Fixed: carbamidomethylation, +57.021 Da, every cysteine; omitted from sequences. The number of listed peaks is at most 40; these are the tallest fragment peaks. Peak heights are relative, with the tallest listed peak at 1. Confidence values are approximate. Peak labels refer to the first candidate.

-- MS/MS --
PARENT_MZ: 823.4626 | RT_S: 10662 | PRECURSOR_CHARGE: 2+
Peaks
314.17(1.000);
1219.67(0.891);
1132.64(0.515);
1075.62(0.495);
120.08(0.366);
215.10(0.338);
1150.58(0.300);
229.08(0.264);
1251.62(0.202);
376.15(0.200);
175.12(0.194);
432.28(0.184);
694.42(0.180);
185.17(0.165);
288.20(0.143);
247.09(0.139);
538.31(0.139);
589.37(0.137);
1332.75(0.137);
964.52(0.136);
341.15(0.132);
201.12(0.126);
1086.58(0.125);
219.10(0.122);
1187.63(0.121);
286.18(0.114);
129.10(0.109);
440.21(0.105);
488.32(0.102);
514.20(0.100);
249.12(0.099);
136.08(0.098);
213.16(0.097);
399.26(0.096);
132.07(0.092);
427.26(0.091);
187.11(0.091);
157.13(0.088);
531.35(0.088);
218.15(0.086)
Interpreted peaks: 129.10 -> y1-H2O, 136.08 -> imm. Y, 185.17 -> int VI-CO, 187.11 -> a2, 201.12 -> y2-NH3, 213.16 -> int VI, 215.10 -> b2, 218.15 -> y2, 286.18 -> a3, 314.17 -> b3, 399.26 -> a4, 427.26 -> b4, 432.28 -> y4, 531.35 -> y5, 538.31 -> y10^2, 694.42 -> y6, 1075.62 -> y10, 1132.64 -> y11, 1219.67 -> y12, 1332.75 -> y13
Proposed peptides:
* VDVISGPGNIYVTLAK, probability 0.99
Modifications: none
Monoisotopic mass: 1644.9087 Da
Bonds covered: 9 of 15
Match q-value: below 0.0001
Observed mass: 1644.911 Da

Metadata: Sample conditions: organism: Synechococcus; treatment: cyanophage infection. Digestion: trypsin. Mass spectrometer Q Exactive, fragmentation HCD.